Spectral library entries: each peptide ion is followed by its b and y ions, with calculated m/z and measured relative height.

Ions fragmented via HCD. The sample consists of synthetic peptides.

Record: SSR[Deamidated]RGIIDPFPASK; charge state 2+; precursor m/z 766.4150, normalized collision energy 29
147.113 30 y1
234.145 130 y2
402.235 549 y4
443.741 20 b8 2+
488.258 30 b4
492.267 30 b9 2+
549.303 30 y5
565.801 20 b10 2+
614.328 30 b11 2+
646.356 809 y6
658.363 20 b6
693.362 20 b13 2+
761.383 60 y7
771.447 80 b7
874.467 20 y8
886.474 999 b8
983.527 10 b9
1044.572 20 y10
1130.595 350 b10
1298.685 60 b12
1385.717 30 b13

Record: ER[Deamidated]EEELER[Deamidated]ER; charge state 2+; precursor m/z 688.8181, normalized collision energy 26
175.119 480 y1
287.135 140 b2
304.162 509 y2
461.247 619 y3
590.289 899 y4
624.297 100 y9 2+
703.373 999 y5
832.416 909 y6
961.458 769 y7
1073.475 150 b8
1090.501 789 y8

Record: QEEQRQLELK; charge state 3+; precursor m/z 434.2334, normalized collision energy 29
147.113 719 y1
258.108 40 b2
260.197 999 y2
336.159 40 b5 2+
387.151 30 b3
389.239 170 y3
393.745 400 y6 2+
457.775 669 y7 2+
502.324 180 y4
522.296 769 y8 2+
577.794 290 b9 2+
586.817 340 y9 2+
630.382 90 y5
671.311 120 b5

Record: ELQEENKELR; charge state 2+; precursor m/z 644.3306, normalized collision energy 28
175.119 160 y1
243.134 110 b2
288.203 809 y2
371.193 130 b3
417.246 320 y3
459.238 130 y7 2+
523.267 749 y8 2+
579.809 599 y9 2+
659.383 210 y5
788.426 579 y6
917.469 999 y7
1000.458 390 b8
1045.527 809 y8

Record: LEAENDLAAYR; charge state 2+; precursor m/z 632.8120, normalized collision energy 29
175.119 60 y1
243.134 549 b2
314.171 130 b3
338.182 110 y2
409.219 190 y3
480.257 280 y4
511.749 20 y9 2+
593.341 210 y5
708.367 150 y6
822.410 410 y7
951.453 320 y8
1022.490 999 y9
1151.533 140 y10

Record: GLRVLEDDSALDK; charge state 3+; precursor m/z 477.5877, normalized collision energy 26
147.113 150 y1
171.113 90 b2
223.634 20 y4 2+
262.140 400 y2
267.150 80 y5 2+
270.187 180 b5 2+
324.664 60 y6 2+
327.214 200 b3
334.708 190 b6 2+
375.224 500 y3
382.177 60 y7 2+
392.222 140 b7 2+
426.282 400 b4
446.261 559 y4
449.735 90 b8 2+
493.251 50 b9 2+
533.293 919 y5
539.366 939 b5
630.825 310 y11 2+
648.320 609 y6
668.409 509 b6
763.347 999 y7
783.436 220 b7
892.389 330 y8
898.463 170 b8
985.495 40 b9
1005.474 10 y9
1056.532 30 b10

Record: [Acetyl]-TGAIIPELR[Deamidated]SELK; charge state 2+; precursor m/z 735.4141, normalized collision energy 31
201.087 60 b2
260.197 10 y2
272.124 999 b3
385.208 749 b4
476.271 90 y4
486.772 140 y8 2+
498.292 50 b5
543.314 20 y9 2+
746.441 20 y6
875.483 10 y7
972.536 769 y8
1085.620 170 y9
1198.704 50 y10

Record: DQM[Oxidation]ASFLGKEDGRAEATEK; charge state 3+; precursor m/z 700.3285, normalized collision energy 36
147.113 390 y1
244.093 999 b2
276.155 140 y2
377.203 140 y3
391.128 480 b3
431.225 549 y8 2+
448.240 180 y4
462.165 80 b4
488.738 100 y9 2+
549.197 20 b5
553.260 90 y10 2+
577.283 40 y5
617.307 150 y11 2+
645.818 699 y12 2+
648.320 70 y6
702.360 529 y13 2+
775.894 440 y14 2+
819.410 699 y15 2+
854.929 669 y16 2+
861.442 390 y8
928.446 200 y17 2+
976.469 190 y9
1105.512 280 y10
1233.607 90 y11
1238.536 20 b11
1290.628 350 y12
1403.713 80 y13

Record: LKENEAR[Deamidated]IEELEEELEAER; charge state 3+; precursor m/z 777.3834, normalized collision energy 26
175.119 180 y1
242.186 90 b2
304.162 150 y2
309.166 20 y5 2+
371.229 20 b3
375.199 480 y3
421.722 120 b7 2+
438.209 20 y7 2+
478.264 30 b8 2+
485.272 50 b4
502.730 30 y8 2+
504.241 749 y4
542.785 170 b9 2+
559.272 140 y9 2+
607.307 340 b10 2+
614.314 190 b5
617.325 609 y5
623.794 30 y10 2+
663.849 150 b11 2+
685.352 150 b6
728.370 240 b12 2+
744.857 110 y12 2+
746.368 609 y6
792.891 120 b13 2+
842.437 240 b7
857.413 260 b14 2+
875.411 959 y7
955.521 220 b8
1004.453 999 y8
1084.563 130 b9
1117.537 320 y9
1213.606 270 b10
1246.580 190 y10
1326.690 110 b11
1375.622 140 y11
1455.733 30 b12